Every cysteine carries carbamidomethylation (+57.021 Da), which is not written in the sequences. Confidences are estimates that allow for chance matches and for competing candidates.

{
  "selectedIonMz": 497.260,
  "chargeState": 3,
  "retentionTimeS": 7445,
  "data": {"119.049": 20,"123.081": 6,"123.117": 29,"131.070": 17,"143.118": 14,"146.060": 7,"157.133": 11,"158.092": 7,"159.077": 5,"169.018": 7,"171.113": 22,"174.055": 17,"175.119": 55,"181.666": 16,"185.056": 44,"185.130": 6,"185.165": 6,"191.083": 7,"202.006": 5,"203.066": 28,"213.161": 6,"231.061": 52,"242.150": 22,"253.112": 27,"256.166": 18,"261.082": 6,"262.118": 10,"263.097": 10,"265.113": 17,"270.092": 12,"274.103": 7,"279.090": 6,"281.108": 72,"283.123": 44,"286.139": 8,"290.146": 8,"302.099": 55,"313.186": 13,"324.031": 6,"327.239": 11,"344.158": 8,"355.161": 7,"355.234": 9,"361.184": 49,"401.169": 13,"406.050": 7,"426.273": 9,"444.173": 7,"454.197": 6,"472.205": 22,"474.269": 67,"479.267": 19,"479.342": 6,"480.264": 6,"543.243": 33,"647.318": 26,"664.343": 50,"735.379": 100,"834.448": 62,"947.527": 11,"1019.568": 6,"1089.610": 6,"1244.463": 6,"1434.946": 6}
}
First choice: DDAVAAIVAW[Trp->Kynurenin]IADR [90%]
Formula: C65H104N18O22
Share of listed intensity explained: 63%
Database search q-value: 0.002
Source protein: Threonine--tRNA ligase (thrS, P9WFT5)
Residues: 663-676
Taxon: Mycobacterium tuberculosis
Precursor neutral mass: 1488.758 Da
Order not fixed by the main ion series: none
Interpreted peaks: 175.119 (y1) | 290.146 (y2) | 361.184 (y3) | 474.269 (y4) | 664.343 (y5) | 735.379 (y6) | 834.448 (y7) | 947.527 (y8) | 1089.610 (y10) | 231.061 (b2) | 302.099 (b3) | 401.169 (b4) | 472.205 (b5) | 543.243 (b6) | 158.092 (y1-17) | 344.158 (y3-17) | 647.318 (y5-17) | 454.197 (b5-18) | 203.066 (a2) | 274.103 (a3) | 143.118 (int(AV-28)) | 157.133 (int(AI-28)) | 171.113 (int(AV)) | 185.130 (int(AI)) | 185.165 (int(IV-28)) | 213.161 (int(IV)) | 242.150 (int(AVA)) | 256.166 (int(AAI)) | 262.118 (int(AW[Trp->Kynurenin])) | 286.139 (int(DAV)) | 313.186 (int(AVAA)) | 355.234 (int(VAAI))

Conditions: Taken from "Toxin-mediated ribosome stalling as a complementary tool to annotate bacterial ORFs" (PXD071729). Species sampled: Mycobacterium tuberculosis H37Rv. Digestion protease: trypsin. Data acquired on Orbitrap Eclipse.